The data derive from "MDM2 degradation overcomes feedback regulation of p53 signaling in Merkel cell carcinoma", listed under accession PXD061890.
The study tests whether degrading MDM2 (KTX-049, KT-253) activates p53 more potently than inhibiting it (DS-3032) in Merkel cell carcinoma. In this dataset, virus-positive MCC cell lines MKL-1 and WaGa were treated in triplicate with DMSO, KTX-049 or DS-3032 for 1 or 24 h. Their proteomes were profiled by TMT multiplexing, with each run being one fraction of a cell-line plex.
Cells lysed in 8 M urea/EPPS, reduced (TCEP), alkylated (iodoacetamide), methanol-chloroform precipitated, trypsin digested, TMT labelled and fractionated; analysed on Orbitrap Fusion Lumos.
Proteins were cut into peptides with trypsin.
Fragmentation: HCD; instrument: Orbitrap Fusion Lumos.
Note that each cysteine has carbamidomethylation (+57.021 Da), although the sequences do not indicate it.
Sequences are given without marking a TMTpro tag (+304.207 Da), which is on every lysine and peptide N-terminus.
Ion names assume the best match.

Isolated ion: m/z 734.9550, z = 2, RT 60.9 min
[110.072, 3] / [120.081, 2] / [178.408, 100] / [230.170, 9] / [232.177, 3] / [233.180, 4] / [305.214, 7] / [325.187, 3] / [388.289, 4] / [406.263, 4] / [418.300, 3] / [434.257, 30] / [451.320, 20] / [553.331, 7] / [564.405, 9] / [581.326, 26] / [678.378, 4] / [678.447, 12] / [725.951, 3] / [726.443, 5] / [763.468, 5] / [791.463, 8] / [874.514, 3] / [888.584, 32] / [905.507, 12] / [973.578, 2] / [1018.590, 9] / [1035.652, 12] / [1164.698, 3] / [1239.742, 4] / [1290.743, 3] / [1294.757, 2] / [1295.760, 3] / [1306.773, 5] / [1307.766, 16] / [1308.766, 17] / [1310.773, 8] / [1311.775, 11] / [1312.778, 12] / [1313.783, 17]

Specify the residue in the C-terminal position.
Lysine (K)

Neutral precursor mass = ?
In daltons, 1467.895, from (m/z − 1.00728) × 2.

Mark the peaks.
ion	m/z
F immonium	120.081
whole tag	305.214
internal PLN	325.187
a1	406.263
b1	434.257
y1	451.320
a2	553.331
y2	564.405
b2	581.326
b3	678.378
y3	678.447
precursor-H2O^2	725.951
precursor-NH3^2	726.443
a4	763.468
b4	791.463
y5	888.584
b5	905.507
b6	1018.590
y6	1035.652

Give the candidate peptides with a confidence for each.
EFPLNLK (85%); alternatively EFPINLK (10%)

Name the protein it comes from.
SH2 domain-containing adapter protein E (SHE, Q5VZ18), residues 44 to 50 (not unique: other genes encoding it, 1).

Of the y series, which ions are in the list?
y1, y2, y3, y5 and y6.

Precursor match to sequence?
Computed m/z 734.9546, giving +0.5 ppm error.

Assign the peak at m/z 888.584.
m/z 888.584 is assigned as y5, that is, the last 5 residues (PLNLK), charge 1+.